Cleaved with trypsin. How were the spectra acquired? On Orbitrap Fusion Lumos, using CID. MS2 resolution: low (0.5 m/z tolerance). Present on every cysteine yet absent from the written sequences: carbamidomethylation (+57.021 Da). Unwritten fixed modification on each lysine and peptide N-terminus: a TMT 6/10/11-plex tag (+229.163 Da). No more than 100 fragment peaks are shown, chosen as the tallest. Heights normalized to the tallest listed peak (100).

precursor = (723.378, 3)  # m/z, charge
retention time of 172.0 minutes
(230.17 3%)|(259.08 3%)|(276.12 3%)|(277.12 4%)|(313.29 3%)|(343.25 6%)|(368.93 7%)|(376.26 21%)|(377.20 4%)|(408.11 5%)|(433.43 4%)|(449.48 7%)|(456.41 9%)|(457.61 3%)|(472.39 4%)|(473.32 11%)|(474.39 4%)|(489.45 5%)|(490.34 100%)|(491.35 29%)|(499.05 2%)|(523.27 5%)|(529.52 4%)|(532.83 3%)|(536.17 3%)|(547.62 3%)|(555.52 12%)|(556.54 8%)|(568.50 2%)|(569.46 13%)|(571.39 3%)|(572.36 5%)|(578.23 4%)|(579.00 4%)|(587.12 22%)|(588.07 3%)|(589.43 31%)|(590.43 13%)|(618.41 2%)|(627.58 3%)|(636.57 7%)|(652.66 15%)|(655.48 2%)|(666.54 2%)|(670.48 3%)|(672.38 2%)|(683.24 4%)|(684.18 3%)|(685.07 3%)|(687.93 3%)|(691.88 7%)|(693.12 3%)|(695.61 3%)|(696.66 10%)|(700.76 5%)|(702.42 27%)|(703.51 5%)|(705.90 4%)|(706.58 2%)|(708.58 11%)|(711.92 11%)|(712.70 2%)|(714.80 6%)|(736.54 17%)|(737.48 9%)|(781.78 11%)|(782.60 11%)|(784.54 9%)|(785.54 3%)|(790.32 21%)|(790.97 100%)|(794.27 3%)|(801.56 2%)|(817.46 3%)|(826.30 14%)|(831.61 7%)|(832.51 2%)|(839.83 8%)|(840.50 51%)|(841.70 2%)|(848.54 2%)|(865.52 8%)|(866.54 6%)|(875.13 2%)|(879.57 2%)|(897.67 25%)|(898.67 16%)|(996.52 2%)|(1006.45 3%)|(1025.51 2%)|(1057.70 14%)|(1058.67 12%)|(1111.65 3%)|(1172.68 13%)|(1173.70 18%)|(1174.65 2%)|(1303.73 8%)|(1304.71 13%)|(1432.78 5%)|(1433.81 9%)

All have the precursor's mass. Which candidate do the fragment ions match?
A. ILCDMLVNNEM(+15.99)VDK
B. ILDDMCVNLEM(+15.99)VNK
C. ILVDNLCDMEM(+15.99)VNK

C; ILVDNLCDMEM(+15.99)VNK. Number of matched b and y ions: 11 for A, 14 for B and 23 for C.

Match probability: 99%
Annotated peaks:
- 376.26: y1 +K
- 490.34: y2 +N
- 589.43: y3 +V
- 736.54: y4 +M(+15.99)
- 865.52: y5 +E
- 996.52: y6 +M
- 1111.65: y7 +D
- 343.25: b1 +I
- 456.41: b2 +L
- 555.52: b3 +V
- 670.48: b4 +D
- 784.54: b5 +N
- 897.67: b6 +L
- 1057.70: b7 +C
- 529.52: b7²⁺
- 1172.68: b8 +D
- 587.12: b8²⁺
- 1303.73: b9 +M
- 652.66: b9²⁺
- 1432.78: b10 +E
- 790.32: b11²⁺ +M(+15.99)
- 472.39: y2-H2O
- 473.32: y2-NH3
- 377.20: y1 isotope
- 474.39: y2-NH3 isotope
- 491.35: y2 isotope
- 590.43: y3 isotope
- 737.48: y4 isotope
- 785.54: b5 isotope
- 866.54: y5 isotope
- 898.67: b6 isotope